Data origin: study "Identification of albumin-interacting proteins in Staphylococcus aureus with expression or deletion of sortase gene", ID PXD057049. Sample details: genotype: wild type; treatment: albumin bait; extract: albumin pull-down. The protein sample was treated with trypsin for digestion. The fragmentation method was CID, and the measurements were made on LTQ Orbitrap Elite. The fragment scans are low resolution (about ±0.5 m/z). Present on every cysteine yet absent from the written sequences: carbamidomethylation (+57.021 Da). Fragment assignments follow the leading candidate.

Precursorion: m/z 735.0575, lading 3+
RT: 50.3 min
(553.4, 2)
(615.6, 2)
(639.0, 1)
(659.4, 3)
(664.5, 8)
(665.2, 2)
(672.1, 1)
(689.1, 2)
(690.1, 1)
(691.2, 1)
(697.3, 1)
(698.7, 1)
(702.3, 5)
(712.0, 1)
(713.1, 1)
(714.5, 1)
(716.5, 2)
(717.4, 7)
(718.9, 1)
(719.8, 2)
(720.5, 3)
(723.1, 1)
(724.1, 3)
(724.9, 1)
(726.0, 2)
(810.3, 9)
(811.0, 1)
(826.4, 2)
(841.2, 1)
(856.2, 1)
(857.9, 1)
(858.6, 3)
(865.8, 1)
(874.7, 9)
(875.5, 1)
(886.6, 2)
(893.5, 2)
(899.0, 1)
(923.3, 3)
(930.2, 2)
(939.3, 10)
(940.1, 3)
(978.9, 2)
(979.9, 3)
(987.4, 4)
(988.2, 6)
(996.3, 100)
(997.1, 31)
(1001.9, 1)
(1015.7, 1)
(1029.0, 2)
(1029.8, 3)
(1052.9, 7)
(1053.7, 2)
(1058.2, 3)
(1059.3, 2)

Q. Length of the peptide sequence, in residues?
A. It has 18 residues.

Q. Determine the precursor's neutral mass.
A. Multiplying (m/z − 1.00728) by 3 gives a neutral mass of 2202.151 Da.

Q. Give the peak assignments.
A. 553.4: y5 | 886.6: y7 | 810.3: y13²⁺ | 874.7: y14²⁺ | 939.3: y15²⁺ | 996.3: y16²⁺ | 659.4: b11²⁺

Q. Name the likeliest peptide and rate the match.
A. VINEEFEISKQFWGHLVK
Est. probability: 99%

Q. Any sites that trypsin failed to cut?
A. Number missed: 1, directly after K10.